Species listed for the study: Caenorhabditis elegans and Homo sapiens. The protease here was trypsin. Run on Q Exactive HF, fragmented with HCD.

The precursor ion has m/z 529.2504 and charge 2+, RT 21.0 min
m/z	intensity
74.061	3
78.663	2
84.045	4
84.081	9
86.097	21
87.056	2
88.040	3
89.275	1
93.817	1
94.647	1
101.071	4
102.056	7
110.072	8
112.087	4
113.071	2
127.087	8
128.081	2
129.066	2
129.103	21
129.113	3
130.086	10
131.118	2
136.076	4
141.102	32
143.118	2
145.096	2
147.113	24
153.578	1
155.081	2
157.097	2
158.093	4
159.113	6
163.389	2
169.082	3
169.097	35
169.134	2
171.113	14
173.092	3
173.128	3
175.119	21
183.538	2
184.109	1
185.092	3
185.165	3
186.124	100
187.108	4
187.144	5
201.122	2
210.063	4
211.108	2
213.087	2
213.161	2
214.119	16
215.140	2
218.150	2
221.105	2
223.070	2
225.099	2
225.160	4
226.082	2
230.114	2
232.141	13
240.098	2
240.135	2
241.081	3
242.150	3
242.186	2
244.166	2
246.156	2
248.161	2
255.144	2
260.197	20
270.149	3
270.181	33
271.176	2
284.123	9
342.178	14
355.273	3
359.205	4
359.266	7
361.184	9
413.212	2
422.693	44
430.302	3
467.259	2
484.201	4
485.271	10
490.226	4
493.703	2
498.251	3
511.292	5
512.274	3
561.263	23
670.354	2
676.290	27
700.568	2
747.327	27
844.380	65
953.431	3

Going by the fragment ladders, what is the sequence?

In neutral form, the 2+ precursor at m/z 529.2504 has a mass of 1056.486 Da.

The y ladder begins at 19.018 (water plus a proton) and is read from the C-terminus:
y1 175.119: +156.101 = R
y2 232.141: +57.022 = G
y3 361.184: +129.043 = E
y4 490.226: +129.042 = E
y5 561.263: +71.037 = A
y6 676.290: +115.027 = D
y7 747.327: +71.037 = A
y8 844.380: +97.053 = P
Step from the final y ion to the whole peptide (MH+): 213.11 = maybe G + R, or N + V; order not shown

From these steps alone: <gap 213.11>PADAEEGR.

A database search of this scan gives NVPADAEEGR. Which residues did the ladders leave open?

213.11: NV, 213.111 by calculation
Whole peptide: calculated 1056.484 Da, measured 1056.486.

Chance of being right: 99%
Ion assignments: immonium E-H2O (84.05); a1 (87.06); immonium D (88.04); immonium E (102.06); immonium R-NH3 (112.09); immonium R (129.11); int(PA-CO) (141.10); y1-NH3 (158.09); int(PA) (169.10); y1 (175.12); a2 (186.12); b2 (214.12); y2 (232.14); int(PAD) (284.12); y3 (361.18); y8++ (422.69); int(PADAE) (484.20); y4 (490.23); y5 (561.26); y6 (676.29); y7 (747.33); y8 (844.38)